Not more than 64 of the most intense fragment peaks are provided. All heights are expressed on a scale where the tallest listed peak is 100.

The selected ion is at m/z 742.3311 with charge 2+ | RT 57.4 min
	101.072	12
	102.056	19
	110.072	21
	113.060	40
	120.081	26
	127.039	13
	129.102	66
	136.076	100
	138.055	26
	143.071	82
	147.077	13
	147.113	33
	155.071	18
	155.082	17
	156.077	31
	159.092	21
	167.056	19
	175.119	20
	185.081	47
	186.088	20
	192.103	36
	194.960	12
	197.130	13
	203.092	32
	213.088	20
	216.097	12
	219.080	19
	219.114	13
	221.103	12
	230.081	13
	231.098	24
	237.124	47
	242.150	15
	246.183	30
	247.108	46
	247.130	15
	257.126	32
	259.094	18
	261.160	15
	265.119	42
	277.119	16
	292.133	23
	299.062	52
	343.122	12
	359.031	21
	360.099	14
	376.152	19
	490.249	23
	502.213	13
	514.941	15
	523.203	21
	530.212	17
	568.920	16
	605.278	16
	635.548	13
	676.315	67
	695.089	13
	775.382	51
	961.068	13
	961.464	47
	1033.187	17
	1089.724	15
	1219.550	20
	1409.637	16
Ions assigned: y1 +K at 147.113, y2 +V at 246.183, y4 +ED at 490.249, y5 +D at 605.278, y6 +A at 676.315, y7 +V at 775.382, y8 +W at 961.464, y10 +EE at 1219.550, b2 +YT at 265.119, b4 +EE at 523.203, y1-H2O at 129.102, b2-H2O at 247.108, b3-H2O at 376.152, a2 at 237.124, immonium E at 102.056, immonium Y at 136.076, immonium W at 159.092
Candidate: YTEEWVADEDVK (0.99)
Molecular formula: C66H94N14O25
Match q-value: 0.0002

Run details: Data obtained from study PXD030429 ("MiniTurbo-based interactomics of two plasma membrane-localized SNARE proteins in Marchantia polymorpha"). Origin (species): Marchantia polymorpha. Digestion of the proteins employed trypsin. The peptide ions were fragmented by HCD; the mass spectrometer was Q Exactive.